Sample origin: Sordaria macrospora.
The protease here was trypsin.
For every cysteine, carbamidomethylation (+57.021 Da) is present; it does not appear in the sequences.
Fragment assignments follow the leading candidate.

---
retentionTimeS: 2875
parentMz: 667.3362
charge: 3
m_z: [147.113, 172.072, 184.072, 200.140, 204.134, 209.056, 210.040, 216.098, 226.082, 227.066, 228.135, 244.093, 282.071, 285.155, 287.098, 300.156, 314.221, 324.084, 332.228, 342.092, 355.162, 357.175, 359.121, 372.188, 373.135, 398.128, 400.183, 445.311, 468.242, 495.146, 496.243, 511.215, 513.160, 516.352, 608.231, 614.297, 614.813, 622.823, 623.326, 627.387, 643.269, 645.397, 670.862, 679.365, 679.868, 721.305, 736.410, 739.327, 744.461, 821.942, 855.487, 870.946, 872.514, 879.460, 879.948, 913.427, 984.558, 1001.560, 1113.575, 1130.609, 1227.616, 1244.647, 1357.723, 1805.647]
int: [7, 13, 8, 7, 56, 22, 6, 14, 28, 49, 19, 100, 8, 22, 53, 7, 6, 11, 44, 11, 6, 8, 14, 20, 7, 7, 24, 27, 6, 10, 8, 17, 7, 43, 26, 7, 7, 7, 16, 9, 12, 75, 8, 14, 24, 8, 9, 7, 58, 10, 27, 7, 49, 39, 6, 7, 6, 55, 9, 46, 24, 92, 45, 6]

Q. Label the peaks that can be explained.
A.
* 147.113 = y1 +K
* 204.134 = y2 +G
* 332.228 = y3 +K
* 445.311 = y4 +L
* 516.352 = y5 +A
* 645.397 = y6 +E
* 744.461 = y7 +V
* 872.514 = y8 +Q
* 1001.560 = y9 +E
* 1130.609 = y10 +E
* 1244.647 = y11 +N
* 622.823 = y11++
* 1357.723 = y12 +L
* 679.365 = y12++
* 244.093 = b2 +DQ
* 359.121 = b3 +D
* 643.269 = b6 +GNL
* 314.221 = y3-H2O
* 627.387 = y6-H2O
* 855.487 = y8-NH3
* 1113.575 = y10-NH3
* 1227.616 = y11-NH3
* 670.862 = y12-NH3++
* 226.082 = b2-H2O
* 227.066 = b2-NH3
* 342.092 = b3-NH3
* 398.128 = b4-H2O
* 513.160 = b5-NH3
* 739.327 = b7-NH3
* 216.098 = a2
* 172.072 = internal GN
* 200.140 = internal NL-CO
* 228.135 = internal NL
* 285.155 = internal GNL
* 287.098 = internal DGN
* 300.156 = internal VEA
* 357.175 = internal LNE
* 373.135 = internal NEE
* 400.183 = internal DGNL

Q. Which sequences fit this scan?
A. DQDGNLLNEEQVEALKGK
Match confidence: secure
Close rivals: nothing close

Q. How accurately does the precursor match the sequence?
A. Taking 667.3359 as the calculated m/z, the error equals +0.5 ppm.

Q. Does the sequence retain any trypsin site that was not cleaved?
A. The sequence shows 1: after K16.

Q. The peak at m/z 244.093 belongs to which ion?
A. m/z 244.093 = b2; the first 2 residues (DQ), charge 1+.

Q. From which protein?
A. dolichyl-phosphate-mannose--protein mannosyltransferase (SMACR_06805, A0A8S8ZM15), residues 847 to 864.